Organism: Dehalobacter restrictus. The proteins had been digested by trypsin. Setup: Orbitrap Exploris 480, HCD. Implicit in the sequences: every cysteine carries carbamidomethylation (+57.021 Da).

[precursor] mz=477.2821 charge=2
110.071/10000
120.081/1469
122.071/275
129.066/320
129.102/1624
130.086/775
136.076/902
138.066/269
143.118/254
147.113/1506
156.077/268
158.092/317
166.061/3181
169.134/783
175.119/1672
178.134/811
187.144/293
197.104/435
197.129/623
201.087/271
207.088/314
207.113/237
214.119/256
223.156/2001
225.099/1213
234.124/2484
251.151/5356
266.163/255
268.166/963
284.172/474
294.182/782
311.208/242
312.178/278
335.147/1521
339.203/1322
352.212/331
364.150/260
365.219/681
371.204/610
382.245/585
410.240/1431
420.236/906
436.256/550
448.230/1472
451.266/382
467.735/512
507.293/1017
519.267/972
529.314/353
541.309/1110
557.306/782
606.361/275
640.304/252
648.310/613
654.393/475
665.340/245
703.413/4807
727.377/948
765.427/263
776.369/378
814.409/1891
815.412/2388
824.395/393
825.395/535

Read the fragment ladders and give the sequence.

Precursor neutral mass is 952.550 Da (m/z 477.2821, charge state 2+).

Series: y; read from: C-terminus; start: water plus a proton (19.018):
y1 147.113: +128.095 = K
y2 294.182: +147.069 = F
y3 365.219: +71.037 = A
y4 436.256: +71.037 = A
y5 507.293: +71.037 = A
y6 606.361: +99.068 = V
y7 703.413: +97.052 = P
Whole peptide (MH+) minus the last y ion: 250.14 = possibly H + L/I

Reading, N- to C-terminus: {250.14}PVAAAFK (unresolved stretches are given as masses).

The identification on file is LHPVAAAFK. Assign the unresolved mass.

250.14: LH, 250.143 by calculation
Calculated mass 952.549 Da; observed 952.550 Da.

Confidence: secure, 99%
Assigned peaks: 110.071 is imm. H; 120.081 is imm. F; 129.102 is y1-H2O; 130.086 is y1-NH3; 147.113 is y1; 169.134 is PV-CO internal; 197.129 is PV internal; 214.119 is AAA internal; 223.156 is a2; 251.151 is b2; 268.166 is PVA internal; 294.182 is y2; 339.203 is PVAA internal; 352.212 is y7²⁺; 365.219 is y3; 410.240 is PVAAA internal; 436.256 is y4; 507.293 is y5; 557.306 is PVAAAF internal; 606.361 is y6; 703.413 is y7